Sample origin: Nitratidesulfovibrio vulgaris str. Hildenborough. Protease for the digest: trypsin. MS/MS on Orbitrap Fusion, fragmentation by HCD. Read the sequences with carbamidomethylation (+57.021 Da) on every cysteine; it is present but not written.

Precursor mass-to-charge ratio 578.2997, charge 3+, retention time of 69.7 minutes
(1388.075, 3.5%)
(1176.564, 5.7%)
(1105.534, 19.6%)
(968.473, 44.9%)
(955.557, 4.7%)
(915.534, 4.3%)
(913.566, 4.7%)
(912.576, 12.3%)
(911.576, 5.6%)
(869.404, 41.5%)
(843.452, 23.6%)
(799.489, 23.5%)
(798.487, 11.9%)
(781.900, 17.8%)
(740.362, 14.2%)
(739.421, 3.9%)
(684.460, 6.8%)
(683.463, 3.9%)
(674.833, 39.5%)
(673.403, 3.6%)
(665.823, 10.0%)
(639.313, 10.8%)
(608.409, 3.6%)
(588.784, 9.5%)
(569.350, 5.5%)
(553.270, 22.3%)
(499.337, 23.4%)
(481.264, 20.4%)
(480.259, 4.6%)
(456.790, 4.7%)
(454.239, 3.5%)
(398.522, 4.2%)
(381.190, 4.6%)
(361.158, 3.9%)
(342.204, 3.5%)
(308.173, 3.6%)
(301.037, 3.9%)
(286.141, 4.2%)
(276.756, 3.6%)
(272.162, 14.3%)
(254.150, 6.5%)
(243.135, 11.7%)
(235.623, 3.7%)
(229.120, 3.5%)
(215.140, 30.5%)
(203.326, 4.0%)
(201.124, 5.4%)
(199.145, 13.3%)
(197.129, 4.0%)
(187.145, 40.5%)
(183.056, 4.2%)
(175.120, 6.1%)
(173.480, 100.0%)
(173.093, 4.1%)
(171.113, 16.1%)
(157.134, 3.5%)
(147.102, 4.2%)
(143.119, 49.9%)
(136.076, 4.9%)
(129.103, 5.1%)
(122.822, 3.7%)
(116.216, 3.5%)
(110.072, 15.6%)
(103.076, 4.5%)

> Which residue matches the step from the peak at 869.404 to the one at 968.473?
Here the gap is 99.069, a match for valine (V) with its residue mass of 99.068.

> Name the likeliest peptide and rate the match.
#1 GITIATAHVEYETATR (prob. 99%)

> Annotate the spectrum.
175.120 y1; 740.362 y6; 869.404 y7; 968.473 y8; 1105.534 y9; 553.270 y9 2+; 1176.564 y10; 588.784 y10 2+; 639.313 y11 2+; 674.833 y12 2+; 781.900 y14 2+; 171.113 b2; 272.162 b3; 665.823 y12-H2O 2+; 254.150 b3-H2O; 143.119 a2; 173.093 int. AT; 187.145 int. IT-CO; 197.129 int. IT-H2O; 201.124 int. VE-CO; 215.140 int. IT; 229.120 int. VE; 308.173 int. AHV; 381.190 int. ATAH; 110.072 immonium H; 136.076 immonium Y
Probable second peptide in the scan: ELLDALPVKR/2 at m/z 577.35, with 243.135 b2; 499.337 y4; 683.463 y6; 798.487 y7; 911.576 y8